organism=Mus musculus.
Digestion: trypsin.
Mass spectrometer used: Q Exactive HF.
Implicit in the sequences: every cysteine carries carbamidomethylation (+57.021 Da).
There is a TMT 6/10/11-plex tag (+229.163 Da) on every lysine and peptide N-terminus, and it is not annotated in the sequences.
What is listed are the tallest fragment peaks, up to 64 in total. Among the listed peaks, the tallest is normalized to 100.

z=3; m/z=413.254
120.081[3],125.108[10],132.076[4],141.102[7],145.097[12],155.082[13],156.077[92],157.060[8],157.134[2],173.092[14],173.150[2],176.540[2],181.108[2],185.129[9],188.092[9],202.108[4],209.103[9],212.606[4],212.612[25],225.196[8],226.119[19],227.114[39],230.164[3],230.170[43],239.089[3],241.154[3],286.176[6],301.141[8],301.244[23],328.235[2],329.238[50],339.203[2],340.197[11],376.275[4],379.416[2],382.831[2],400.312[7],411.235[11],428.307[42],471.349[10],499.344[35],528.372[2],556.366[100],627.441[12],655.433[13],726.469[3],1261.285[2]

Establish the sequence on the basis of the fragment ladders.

The uncharged mass of the precursor at m/z 413.254 (3+) is 1236.740 Da.

Stepping through the y ions from the C-terminus, beginning from water plus a proton (19.018):
y1 156.077: +137.059 = H
y2 227.114: +71.037 = A
y3 340.197: +113.083 = L/I
y4 411.235: +71.038 = A
Mass difference, last y ion to MH+: 826.51 = a gap, not read here

b ladder, starting at 1.007 for a proton, read from the N-terminus:
b1 329.238: +328.231 = V with the terminal +229.16
b2 428.307: +99.069 = V
b3 499.344: +71.037 = A
b4 556.366: +57.022 = G
b5 655.433: +99.067 = V
b6 726.469: +71.036 = A

b 726.469 plus y 411.235 differs from the neutral mass plus two protons by 101.05 = T

Record: peptide VVAGVATALAH, matched; mass 1236.739 Da, calculated. The ladders do not distinguish L from I.

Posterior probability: 0.99
Fragment ions: 145.097 AT-CO internal, 155.082 AT-H2O internal, 156.077 y1, 157.134 AL-CO internal, 173.092 AT internal, 185.129 AL internal, 209.103 y2-H2O, 227.114 y2, 230.170 tag ion, 286.176 TAL internal, 301.244 a1, 329.238 b1, 340.197 y3, 400.312 a2, 411.235 y4, 428.307 b2, 471.349 a3, 499.344 b3, 528.372 a4, 556.366 b4, 627.441 a5, 655.433 b5, 726.469 b6